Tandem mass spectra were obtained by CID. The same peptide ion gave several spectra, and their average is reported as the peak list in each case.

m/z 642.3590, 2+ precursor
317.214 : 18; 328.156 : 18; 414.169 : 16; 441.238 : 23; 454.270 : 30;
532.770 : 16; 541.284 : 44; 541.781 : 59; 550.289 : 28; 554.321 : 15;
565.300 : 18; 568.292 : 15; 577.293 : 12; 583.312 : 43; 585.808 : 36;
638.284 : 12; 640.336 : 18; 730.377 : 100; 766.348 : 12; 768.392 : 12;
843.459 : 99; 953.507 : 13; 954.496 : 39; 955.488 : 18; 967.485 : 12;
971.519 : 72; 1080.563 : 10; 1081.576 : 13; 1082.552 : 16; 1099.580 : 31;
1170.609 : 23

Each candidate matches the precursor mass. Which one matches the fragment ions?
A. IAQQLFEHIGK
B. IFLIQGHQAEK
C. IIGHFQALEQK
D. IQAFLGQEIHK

Option A.

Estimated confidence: near certain, 99%
Fragment ions:
317.214	y3
328.156	AQQ internal
414.169	FEH internal
441.238	b4
454.270	y4
541.284	y9-H2O²⁺
541.781	y9-NH3²⁺
550.289	y9²⁺
554.321	b5
565.300	y5-H2O
577.293	y10-NH3²⁺
583.312	y5
585.808	y10²⁺
730.377	y6
843.459	y7
953.507	y8-H2O
954.496	y8-NH3
955.488	y8-NH3+i
967.485	b8
971.519	y8
1080.563	b9
1081.576	b9+i
1082.552	y9-NH3
1099.580	y9
1170.609	y10